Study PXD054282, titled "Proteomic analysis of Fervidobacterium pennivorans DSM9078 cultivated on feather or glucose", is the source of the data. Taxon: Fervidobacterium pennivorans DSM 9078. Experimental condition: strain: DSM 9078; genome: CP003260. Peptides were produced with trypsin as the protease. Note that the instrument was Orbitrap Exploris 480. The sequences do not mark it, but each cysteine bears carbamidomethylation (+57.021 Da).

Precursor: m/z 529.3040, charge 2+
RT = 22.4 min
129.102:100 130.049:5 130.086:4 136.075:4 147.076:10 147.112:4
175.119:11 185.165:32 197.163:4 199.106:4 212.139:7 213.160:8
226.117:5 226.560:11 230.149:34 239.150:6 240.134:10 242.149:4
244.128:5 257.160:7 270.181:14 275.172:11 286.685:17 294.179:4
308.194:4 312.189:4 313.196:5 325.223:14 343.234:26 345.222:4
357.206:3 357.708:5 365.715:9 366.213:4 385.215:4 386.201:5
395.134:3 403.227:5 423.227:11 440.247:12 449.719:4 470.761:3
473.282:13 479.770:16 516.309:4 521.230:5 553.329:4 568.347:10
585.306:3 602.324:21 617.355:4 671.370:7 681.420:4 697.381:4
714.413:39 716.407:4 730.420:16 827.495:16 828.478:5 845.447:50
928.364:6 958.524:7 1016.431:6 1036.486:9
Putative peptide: VLDKEQGLR
Confidence in the match: 99%
PTMs: none
Formula: C45H80N14O15
Monoisotopic mass: 1056.5928 Da
Matched intensity: 30%
Cleavages seen: 7 of 8
Protein: Phosphotransacetylase (Ferpe_2063, H9UF16)
Species: Fervidobacterium pennivorans
Neutral mass: 1056.593 Da
Specificity: one end was not made by the enzyme
Annotated peaks: [(175.119, "y1"), (185.165, "a2"), (213.160, "b2"), (345.222, "y3"), (365.715, "y6(2+)"), (386.201, "int KEQ"), (423.227, "y7(2+)"), (470.761, "y8-H2O(2+)"), (473.282, "y4"), (479.770, "y8(2+)"), (585.306, "y5-NH3"), (602.324, "y5"), (730.420, "y6"), (845.447, "y7"), (958.524, "y8")]